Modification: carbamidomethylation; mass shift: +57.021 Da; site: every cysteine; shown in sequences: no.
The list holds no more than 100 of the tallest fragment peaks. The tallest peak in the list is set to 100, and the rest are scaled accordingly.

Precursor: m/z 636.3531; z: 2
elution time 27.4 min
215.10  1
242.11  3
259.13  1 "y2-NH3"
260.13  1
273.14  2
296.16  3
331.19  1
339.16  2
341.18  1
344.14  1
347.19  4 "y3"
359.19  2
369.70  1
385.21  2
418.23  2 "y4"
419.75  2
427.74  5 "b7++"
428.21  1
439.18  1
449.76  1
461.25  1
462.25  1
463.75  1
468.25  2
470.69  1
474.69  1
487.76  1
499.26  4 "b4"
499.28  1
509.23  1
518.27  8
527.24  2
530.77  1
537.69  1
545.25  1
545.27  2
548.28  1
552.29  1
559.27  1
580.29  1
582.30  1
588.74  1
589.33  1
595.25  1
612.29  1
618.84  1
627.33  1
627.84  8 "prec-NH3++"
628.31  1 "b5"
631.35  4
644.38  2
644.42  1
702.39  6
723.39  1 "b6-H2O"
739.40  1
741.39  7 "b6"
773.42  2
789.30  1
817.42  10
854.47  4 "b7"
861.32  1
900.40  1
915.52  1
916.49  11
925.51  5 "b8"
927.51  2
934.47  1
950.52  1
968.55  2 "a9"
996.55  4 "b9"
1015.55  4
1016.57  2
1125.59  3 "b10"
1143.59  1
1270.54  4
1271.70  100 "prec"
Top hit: QRVDELLAAEK
P(correct): 0.99
Also possible: nothing close
Chemical formula: C54H94N16O19
Theoretical neutral mass: 1270.6881 Da
Cleavages seen: 7 of 10
Protein match: Cyclase homology domain protein (CCNA_01481, A0A0H3C870)
Organism: Caulobacter vibrioides
Precursor neutral mass: 1270.692 Da

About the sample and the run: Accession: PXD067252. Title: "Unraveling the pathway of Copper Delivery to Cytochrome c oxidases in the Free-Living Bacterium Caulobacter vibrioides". Source organism: Caulobacter vibrioides NA1000. Recorded for this sample: strain: NA1000; material: whole cells. The protease used was trypsin. Tandem mass spectra were obtained on timsTOF Pro.